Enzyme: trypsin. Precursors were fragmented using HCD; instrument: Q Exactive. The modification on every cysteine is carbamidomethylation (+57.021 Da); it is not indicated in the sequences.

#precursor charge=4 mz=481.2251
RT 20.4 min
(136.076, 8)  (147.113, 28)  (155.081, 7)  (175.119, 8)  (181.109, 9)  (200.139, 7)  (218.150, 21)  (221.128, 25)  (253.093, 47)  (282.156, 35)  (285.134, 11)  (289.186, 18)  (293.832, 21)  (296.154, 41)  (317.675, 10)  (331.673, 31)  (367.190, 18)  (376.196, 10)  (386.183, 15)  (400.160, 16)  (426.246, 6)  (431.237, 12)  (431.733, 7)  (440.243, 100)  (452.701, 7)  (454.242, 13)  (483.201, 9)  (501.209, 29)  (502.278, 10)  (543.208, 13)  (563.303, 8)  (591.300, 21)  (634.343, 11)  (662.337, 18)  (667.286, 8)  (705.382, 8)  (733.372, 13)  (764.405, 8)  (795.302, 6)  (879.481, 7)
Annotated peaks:
147.113	y1
218.150	y2
289.186	y3
426.246	y4
879.481	y8
440.243	y8 2+
293.832	y8 3+
386.183	b3
501.209	b4
200.139	y2-H2O
431.237	y8-H2O 2+
431.733	y8-NH3 2+
483.201	b4-H2O
667.286	b6-H2O
221.128	a2
253.093	HD internal
285.134	FH internal
400.160	FHD internal
454.242	PREA internal
543.208	PSQDD internal
591.300	PREAH internal
662.337	PREAHA internal
Leading candidate: TFHDPSQDDPREAHAAK
Confidence: highly likely
Chemical formula: C81H120N26O29; Calculated monoisotopic mass: 1920.8715 Da; Share of listed intensity explained: 65%; Cleavages seen: 7 of 16; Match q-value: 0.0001; Order not shown by the fragments: T1-H3, P5-D9, P10-A13